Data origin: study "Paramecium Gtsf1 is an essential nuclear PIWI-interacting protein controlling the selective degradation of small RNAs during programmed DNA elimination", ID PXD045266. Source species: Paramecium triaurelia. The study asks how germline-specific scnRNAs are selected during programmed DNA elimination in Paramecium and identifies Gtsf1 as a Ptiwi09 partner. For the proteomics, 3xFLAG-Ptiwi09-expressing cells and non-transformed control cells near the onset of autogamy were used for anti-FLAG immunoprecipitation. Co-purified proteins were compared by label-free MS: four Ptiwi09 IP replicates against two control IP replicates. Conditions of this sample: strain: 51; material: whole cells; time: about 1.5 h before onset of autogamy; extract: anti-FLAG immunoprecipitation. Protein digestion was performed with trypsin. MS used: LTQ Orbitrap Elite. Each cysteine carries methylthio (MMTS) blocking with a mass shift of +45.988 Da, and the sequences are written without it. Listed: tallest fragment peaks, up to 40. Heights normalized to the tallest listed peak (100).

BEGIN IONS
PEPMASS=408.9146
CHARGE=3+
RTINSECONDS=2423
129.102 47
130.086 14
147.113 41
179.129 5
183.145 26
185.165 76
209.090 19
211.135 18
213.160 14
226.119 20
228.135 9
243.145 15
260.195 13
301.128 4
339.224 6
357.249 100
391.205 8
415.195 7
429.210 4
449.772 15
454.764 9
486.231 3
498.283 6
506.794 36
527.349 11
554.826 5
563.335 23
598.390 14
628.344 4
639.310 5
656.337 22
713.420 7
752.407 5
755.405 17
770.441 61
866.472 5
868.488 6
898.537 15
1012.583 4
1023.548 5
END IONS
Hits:
1. VINKGDAGIPIK | 99%
Modifications: none
Elemental formula: C55H97N15O16
Monoisotopic mass: 1223.7238 Da
Precursor mass error: -1.5 ppm
Residues whose order the peaks leave open: A7-G8
Explained peaks: 129.102 y1-H2O, 130.086 y1-NH3, 147.113 y1, 179.129 y3^2+, 185.165 a2, 213.160 b2, 228.135 internal-IN, 243.145 internal-NK, 260.195 y2, 357.249 y3, 415.195 internal-NKGD, 449.772 y9^2+, 498.283 y10-NH3^2+, 506.794 y10^2+, 554.826 y11-NH3^2+, 563.335 y11^2+, 598.390 y6, 713.420 y7, 755.405 b8, 770.441 y8, 868.488 b9, 898.537 y9, 1012.583 y10